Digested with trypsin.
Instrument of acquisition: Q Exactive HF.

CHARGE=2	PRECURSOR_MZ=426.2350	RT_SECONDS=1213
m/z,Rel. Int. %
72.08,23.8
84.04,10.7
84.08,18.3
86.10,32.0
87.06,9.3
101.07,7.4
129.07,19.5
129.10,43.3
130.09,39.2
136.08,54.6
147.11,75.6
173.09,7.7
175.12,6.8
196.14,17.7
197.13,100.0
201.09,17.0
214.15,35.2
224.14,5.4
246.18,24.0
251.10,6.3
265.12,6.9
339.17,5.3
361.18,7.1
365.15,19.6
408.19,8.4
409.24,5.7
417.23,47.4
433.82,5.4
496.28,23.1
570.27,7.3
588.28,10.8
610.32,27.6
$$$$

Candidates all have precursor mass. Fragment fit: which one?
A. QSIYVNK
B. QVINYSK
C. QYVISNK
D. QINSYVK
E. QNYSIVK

The answer is D, QINSYVK. The number of matched b and y ions is 1 for A, 1 for B, 1 for C, 5 for D and 2 for E.

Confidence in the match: confident, 99%
Peaks accounted for: V immonium 72.08 | Q-NH3 immonium 84.04 | K-NH3 immonium 84.08 | L/I immonium 86.10 | N immonium 87.06 | a(1) 101.07 | y(1)-H2O 129.10 | y(1)-NH3 130.09 | Y immonium 136.08 | y(1) 147.11 | a(2) 214.15 | b(2)-H2O 224.14 | y(2) 246.18 | SY internal 251.10 | b(3)-NH3 339.17 | NSY internal 365.15 | y(3) 409.24 | precursor-H2O^2 417.23 | y(4) 496.28 | b(5)-H2O 588.28 | y(5) 610.32